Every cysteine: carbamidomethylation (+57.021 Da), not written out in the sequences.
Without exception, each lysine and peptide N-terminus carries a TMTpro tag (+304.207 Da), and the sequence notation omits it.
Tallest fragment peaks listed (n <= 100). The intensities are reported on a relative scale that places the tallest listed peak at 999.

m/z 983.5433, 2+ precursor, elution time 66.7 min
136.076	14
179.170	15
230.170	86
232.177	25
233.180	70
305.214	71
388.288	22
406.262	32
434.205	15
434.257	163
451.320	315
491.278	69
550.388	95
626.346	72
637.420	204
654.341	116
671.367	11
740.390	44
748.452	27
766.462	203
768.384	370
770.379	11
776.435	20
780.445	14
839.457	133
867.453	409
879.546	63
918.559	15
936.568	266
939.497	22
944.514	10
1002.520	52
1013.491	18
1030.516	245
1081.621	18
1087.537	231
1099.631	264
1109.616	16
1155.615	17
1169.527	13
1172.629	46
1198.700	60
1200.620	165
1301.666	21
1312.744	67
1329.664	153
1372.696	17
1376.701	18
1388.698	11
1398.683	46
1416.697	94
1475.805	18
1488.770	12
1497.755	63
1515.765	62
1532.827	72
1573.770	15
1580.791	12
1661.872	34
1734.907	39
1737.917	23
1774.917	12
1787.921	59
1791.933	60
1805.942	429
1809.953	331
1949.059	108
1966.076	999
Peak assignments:
136.076: imm(Y)
305.214: tag ion
406.262: a1
434.205: int. GYNV
434.257: b1
451.320: y1
491.278: b2
550.388: y2
626.346: a3
637.420: y3
654.341: b3
740.390: a4
748.452: y4-H2O
766.462: y4
768.384: b4
839.457: a5
867.453: b5
879.546: y5
918.559: y6-H2O
936.568: y6
1002.520: a6
1013.491: b6-NH3
1030.516: b6
1081.621: y7-H2O
1087.537: b7
1099.631: y7
1172.629: a8
1198.700: y8
1200.620: b8
1301.666: a9
1312.744: y9
1329.664: b9
1388.698: a10
1398.683: b10-H2O
1416.697: b10
1475.805: y10
1497.755: b11-H2O
1515.765: b11
1532.827: y11
1966.076: prec
Top candidate: EGYNVYGIESVK - very strong
PTMs: only the fixed ones
Elemental formula: C77[13C]14H142N16[15N]4O27
Calculated monoisotopic mass: 1965.0704 Da
Precursor error: +0.8 ppm
Share of listed intensity explained: 78%
Backbone bonds with an ion: 11 of 11
Taxon: Rattus norvegicus
Observed mass: 1965.072 Da
Residues whose order the peaks leave open: none

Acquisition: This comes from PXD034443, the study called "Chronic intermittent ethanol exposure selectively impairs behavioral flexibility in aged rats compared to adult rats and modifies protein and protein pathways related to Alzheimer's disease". The sample was sourced from Rattus norvegicus. Experimental condition: material: hippocampus; time: aged (70 weeks old at start); tmt mix: ethanol gavage and water gavage rats; fraction: 24. Peptides were generated by digestion with trypsin. Data were collected on Q Exactive HF.